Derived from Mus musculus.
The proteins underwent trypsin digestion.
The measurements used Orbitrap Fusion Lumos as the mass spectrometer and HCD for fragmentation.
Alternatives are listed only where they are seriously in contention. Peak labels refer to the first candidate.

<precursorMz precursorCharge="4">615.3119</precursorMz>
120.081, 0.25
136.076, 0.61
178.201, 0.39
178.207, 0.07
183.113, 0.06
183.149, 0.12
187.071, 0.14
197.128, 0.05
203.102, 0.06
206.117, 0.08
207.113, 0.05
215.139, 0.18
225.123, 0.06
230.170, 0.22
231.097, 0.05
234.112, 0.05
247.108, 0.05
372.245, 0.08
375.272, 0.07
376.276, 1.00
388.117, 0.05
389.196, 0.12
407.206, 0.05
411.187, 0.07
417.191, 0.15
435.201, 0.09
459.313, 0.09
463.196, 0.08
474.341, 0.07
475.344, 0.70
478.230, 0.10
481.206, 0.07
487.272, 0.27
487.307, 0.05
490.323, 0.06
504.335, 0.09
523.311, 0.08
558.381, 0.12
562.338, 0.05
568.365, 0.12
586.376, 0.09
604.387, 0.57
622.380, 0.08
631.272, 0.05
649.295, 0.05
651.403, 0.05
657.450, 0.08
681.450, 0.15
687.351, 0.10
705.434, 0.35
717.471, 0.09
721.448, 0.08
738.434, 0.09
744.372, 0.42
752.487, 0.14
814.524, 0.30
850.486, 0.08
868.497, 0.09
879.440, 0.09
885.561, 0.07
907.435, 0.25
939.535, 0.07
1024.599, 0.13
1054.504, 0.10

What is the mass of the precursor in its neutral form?
2457.218 Da. Working: subtract the proton mass 1.00728 from the m/z, then multiply by 4.

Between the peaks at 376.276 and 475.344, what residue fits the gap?
The observed gap, 99.068, agrees with the residue mass of valine (V), 99.068.

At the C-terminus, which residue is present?
Lysine (K).

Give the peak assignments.
376.276 -> y1 | 475.344 -> y2 | 604.387 -> y3 | 717.471 -> y4 | 814.524 -> y5 | 885.561 -> y6 | 372.245 -> b2 | 487.272 -> b3 | 687.351 -> b5 | 744.372 -> b6 | 907.435 -> b7 | 1054.504 -> b8 | 586.376 -> y3-H2O | 879.440 -> a7 | 187.071 -> internal AN(+0.98) | 120.081 -> imm. F | 136.076 -> imm. Y | 230.170 -> whole tag

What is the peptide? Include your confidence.
1) (+229.16)-AAN(+0.98)EAGYFNEEM(+15.99)APIEVK(+229.16) [0.99]

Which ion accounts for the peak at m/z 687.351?
It is b5 at m/z 687.351: the first 5 residues (AANEA), charge 1+.

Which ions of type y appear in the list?
y1, y2, y3, y4, y5 and y6.

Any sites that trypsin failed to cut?
None.

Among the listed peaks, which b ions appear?
b2, b3, b5, b6, b7 and b8.